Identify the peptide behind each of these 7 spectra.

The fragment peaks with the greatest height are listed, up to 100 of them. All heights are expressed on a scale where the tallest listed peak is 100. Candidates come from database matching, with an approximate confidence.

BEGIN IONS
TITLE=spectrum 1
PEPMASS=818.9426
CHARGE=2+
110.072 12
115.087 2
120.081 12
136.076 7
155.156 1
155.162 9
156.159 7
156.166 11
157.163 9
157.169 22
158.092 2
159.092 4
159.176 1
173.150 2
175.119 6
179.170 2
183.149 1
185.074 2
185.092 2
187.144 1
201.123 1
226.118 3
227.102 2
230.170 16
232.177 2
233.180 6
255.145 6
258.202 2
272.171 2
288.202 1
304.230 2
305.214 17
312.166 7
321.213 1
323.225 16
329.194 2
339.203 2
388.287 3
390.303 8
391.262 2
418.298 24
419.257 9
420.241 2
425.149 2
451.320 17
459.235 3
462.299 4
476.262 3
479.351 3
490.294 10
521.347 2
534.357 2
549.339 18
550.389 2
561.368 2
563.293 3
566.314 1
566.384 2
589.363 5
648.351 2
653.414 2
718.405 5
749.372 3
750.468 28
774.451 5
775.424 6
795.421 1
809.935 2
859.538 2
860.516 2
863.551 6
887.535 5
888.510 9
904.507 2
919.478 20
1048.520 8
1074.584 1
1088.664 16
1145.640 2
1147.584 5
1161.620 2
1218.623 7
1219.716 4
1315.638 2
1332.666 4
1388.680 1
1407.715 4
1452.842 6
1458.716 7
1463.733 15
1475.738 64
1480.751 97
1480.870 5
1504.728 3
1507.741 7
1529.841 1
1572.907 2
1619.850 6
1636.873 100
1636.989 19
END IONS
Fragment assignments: y1 at 175.119, y2 at 272.171, y3 at 329.194, y4 at 476.262, y5 at 563.293, y6 at 749.372, y8 at 919.478, y9 at 1048.520, y10 at 1147.584, y11 at 1218.623, b1 at 419.257, b2 at 490.294, b3 at 589.363, b4 at 718.405, b5 at 775.424, b6 at 888.510, b7 at 1074.584, b8 at 1161.620, y1-17 at 158.092, y2-17 at 255.145, y3-17 at 312.166, y4-17 at 459.235, a1 at 391.262, a2 at 462.299, a3 at 561.368, a6 at 860.516, parent-18^2+ at 809.935, parent at 1636.873, Imm-F at 120.081, Imm-W at 159.092, whole tag at 305.214
Top hit: [TMTpro]-NAVEGIWSFGPR
Confidence in the match: 99%
Modified residues: a TMTpro tag on the N-terminus
Intensity explained: 33%
Backbone bonds with an ion: 11 of 11
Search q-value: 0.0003
Taxon: Python bivittatus

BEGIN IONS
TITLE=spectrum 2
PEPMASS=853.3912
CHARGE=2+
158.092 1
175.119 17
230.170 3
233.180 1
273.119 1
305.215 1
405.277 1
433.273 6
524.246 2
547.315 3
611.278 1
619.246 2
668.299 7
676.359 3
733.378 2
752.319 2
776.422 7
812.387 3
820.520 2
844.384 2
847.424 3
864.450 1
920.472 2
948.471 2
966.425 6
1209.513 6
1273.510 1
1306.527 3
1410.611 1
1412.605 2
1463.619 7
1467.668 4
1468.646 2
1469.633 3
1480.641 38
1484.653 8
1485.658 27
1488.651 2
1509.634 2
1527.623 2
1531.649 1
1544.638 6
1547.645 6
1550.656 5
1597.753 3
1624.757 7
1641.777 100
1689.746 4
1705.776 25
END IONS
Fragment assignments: y1 at 175.119, y4 at 524.246, y5 at 611.278, y11 at 1273.510, b1 at 433.273, b2 at 547.315, b3 at 676.359, b4 at 733.378, b5 at 847.424, b6 at 948.471, y1-17 at 158.092, y2-17 at 273.119, y9-64 at 966.425, y11-64 at 1209.513, b11-64 at 1467.668, a1 at 405.277, a6 at 920.472, parent-18^2+ at 844.384, parent at 1705.776, whole tag at 305.215
Top hit: [TMTpro]-QNEGNTM[Oxidation]SSFDR
Confidence in the match: 90%
Modified residues: a TMTpro tag on the N-terminus and oxidation on M7
Intensity explained: 25%
Backbone bonds with an ion: 9 of 11
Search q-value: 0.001
Taxon: Python bivittatus

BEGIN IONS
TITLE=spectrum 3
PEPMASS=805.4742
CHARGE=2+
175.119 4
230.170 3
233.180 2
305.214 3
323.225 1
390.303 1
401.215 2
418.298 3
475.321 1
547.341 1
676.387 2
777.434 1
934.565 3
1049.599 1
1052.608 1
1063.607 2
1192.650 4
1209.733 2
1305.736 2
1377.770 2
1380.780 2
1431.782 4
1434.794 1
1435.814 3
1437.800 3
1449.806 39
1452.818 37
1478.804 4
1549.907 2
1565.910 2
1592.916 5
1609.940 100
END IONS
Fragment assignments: y1 at 175.119, y3 at 401.215, y5 at 934.565, y6 at 1063.607, y7 at 1192.650, b1 at 418.298, b2 at 547.341, b3 at 676.387, b4 at 777.434, b5 at 1209.733, a1 at 390.303, parent at 1609.940, whole tag at 305.214
Top hit: [TMTpro]-LEETK[TMTpro]PER
Confidence in the match: 90%
Modified residues: a TMTpro tag on the N-terminus and a TMTpro tag on K5
Intensity explained: 53%
Backbone bonds with an ion: 6 of 7
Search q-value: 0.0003
Taxon: Python bivittatus

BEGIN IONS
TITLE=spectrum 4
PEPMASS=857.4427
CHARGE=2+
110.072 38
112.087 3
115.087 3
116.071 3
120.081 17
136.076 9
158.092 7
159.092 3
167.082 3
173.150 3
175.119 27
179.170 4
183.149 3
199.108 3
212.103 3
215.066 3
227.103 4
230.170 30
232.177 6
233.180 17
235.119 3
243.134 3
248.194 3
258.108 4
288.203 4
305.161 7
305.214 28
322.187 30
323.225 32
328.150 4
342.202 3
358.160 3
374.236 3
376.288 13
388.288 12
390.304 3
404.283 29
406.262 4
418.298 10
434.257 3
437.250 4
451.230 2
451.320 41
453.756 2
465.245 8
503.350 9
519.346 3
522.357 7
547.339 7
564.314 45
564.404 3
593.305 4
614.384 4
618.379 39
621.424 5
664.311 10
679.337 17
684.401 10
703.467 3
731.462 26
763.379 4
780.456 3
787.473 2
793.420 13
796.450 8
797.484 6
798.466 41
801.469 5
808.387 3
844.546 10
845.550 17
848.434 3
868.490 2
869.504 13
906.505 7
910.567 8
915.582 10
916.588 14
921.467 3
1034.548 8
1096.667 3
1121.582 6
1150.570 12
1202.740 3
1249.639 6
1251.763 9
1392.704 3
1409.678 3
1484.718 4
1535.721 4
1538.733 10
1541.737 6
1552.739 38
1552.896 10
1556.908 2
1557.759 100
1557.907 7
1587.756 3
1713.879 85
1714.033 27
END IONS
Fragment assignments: y1 at 175.119, y2 at 322.187, y3 at 451.230, y4 at 564.314, y5 at 679.337, y6 at 808.387, y7 at 921.467, y8 at 1034.548, y9 at 1121.582, y10 at 1249.639, b1 at 465.245, b2 at 593.305, b4 at 793.420, b5 at 906.505, b7 at 1150.570, b9 at 1392.704, y1-17 at 158.092, y2-17 at 305.161, a1 at 437.250, parent-18^2+ at 848.434, parent at 1713.879, internal IED at 358.160, Imm-R-17 at 112.087, Imm-F at 120.081, whole tag at 305.214
Top hit: [TMTpro]-C[Carbamidomethyl]QSLIEDLEFR
Confidence in the match: 99%
Modified residues: a TMTpro tag on the N-terminus and carbamidomethylation on C1
Intensity explained: 30%
Backbone bonds with an ion: 10 of 10
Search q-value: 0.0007
Taxon: Python bivittatus

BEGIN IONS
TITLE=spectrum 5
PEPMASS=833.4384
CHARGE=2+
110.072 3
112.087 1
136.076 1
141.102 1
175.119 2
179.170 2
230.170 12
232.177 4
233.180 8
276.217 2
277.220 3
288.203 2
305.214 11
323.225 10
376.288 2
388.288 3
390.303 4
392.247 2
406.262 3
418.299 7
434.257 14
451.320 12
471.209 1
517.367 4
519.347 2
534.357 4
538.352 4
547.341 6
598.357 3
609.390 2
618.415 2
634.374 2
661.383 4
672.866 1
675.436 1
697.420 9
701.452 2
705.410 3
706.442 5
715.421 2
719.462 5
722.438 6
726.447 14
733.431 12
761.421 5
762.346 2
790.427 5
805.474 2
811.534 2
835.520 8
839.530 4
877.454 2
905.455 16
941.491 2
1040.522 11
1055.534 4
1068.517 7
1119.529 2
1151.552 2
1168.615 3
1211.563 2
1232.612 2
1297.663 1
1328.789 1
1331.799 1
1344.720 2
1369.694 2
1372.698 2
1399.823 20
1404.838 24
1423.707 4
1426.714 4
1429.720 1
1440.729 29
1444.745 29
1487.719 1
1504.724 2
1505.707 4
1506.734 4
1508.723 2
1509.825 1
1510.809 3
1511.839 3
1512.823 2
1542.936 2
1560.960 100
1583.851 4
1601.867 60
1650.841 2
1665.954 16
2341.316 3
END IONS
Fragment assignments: y1 at 451.320, y2 at 598.357, y3 at 761.421, y6 at 1119.529, y7 at 1232.612, b1 at 434.257, b2 at 547.341, b3 at 661.383, b4 at 790.427, b5 at 905.455, b6 at 1068.517, y2-64 at 534.357, y3-64 at 697.420, y5-64 at 941.491, y6-64 at 1055.534, y7-64 at 1168.615, b7-64 at 1151.552, a1 at 406.262, a2 at 519.347, a5 at 877.454, a6 at 1040.522, Imm-Y at 136.076, whole tag at 305.214
Top hit: [TMTpro]-EINEDYM[Oxidation]K[TMTpro]
Confidence in the match: 90%
Modified residues: a TMTpro tag on the N-terminus, oxidation on M7 and a TMTpro tag on K8
Intensity explained: 21%
Backbone bonds with an ion: 7 of 7
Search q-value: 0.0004
Taxon: Python bivittatus

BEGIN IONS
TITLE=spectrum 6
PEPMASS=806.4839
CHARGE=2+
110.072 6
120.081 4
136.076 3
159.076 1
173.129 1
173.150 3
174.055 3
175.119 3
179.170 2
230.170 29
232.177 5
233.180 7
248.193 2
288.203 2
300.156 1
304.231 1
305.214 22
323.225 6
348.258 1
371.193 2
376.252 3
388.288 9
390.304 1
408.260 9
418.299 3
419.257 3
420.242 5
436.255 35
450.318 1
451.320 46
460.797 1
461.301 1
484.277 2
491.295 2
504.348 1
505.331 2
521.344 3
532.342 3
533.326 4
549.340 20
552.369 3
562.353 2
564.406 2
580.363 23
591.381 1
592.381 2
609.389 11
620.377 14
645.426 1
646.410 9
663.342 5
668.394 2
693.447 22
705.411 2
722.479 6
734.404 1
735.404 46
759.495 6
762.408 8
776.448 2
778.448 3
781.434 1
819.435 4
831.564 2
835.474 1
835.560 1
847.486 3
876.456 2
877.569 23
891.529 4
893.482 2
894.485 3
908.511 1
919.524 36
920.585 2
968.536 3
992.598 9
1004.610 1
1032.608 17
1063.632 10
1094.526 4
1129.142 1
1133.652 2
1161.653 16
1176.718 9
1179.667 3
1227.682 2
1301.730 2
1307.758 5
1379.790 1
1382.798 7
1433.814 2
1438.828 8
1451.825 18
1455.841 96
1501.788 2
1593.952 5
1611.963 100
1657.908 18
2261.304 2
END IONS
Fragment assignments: y1 at 451.320, y2 at 580.363, y3 at 693.447, y5 at 877.569, y6 at 992.598, y7 at 1063.632, y8 at 1176.718, b1 at 436.255, b2 at 549.340, b3 at 620.377, b4 at 735.404, b6 at 919.524, b7 at 1032.608, b8 at 1161.653, y2-18 at 562.353, a1 at 408.260, a2 at 521.344, a3 at 592.381, a6 at 891.529, a7 at 1004.610, a8 at 1133.652, parent at 1611.963, internal LAD at 300.156, internal LADA at 371.193, whole tag at 305.214
Top hit: [TMTpro]-MLADALLEK[TMTpro]
Confidence in the match: 99%
Modified residues: a TMTpro tag on the N-terminus and a TMTpro tag on K9
Intensity explained: 55%
Backbone bonds with an ion: 7 of 8
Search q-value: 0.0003
Taxon: Python bivittatus

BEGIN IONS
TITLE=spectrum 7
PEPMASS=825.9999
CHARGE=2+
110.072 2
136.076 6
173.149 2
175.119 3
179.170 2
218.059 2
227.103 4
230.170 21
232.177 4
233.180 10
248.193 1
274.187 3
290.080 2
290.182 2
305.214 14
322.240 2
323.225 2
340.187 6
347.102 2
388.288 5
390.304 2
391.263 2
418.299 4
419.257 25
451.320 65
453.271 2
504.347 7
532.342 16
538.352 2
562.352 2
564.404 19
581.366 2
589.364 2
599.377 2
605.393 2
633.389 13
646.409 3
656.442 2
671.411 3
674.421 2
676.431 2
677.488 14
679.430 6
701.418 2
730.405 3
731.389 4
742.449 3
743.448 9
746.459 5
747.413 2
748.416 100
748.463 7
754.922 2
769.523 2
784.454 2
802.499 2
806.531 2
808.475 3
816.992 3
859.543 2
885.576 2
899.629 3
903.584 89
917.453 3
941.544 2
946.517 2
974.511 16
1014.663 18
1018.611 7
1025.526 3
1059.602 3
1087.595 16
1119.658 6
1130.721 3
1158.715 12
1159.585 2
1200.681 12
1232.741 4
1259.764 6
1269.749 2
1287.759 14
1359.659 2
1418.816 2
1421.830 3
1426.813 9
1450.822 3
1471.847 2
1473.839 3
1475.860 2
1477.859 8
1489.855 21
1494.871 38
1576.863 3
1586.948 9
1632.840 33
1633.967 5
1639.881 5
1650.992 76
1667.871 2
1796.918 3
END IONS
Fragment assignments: y1 at 451.320, y2 at 564.404, y3 at 677.488, y4 at 806.531, y5 at 903.584, y6 at 1018.611, y7 at 1119.658, y8 at 1232.741, b1 at 419.257, b2 at 532.342, b3 at 633.389, b4 at 748.416, b6 at 974.511, b7 at 1087.595, b8 at 1200.681, y5-18 at 885.576, b4-18 at 730.405, b4-17 at 731.389, a1 at 391.263, a2 at 504.347, a3 at 605.393, a6 at 946.517, a7 at 1059.602, parent-18^2+ at 816.992, parent at 1650.992, internal PE at 227.103, internal PEL at 340.187, internal PELI at 453.271, whole tag at 305.214
Top hit: [TMTpro]-NLTDPELIK[TMTpro]
Confidence in the match: 99%
Modified residues: a TMTpro tag on the N-terminus and a TMTpro tag on K9
Intensity explained: 59%
Backbone bonds with an ion: 8 of 8
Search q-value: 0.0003
Taxon: Python bivittatus

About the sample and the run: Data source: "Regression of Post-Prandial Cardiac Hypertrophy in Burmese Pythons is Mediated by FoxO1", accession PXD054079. The sample material stems from Python bivittatus. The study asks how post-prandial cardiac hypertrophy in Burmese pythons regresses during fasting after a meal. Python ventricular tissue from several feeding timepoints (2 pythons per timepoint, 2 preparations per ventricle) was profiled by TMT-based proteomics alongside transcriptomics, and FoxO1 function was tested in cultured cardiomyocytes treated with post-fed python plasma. The digest was prepared with trypsin. MS used: Q Exactive HF-X. The software merged each recognised isotope cluster into one peak at charge 1.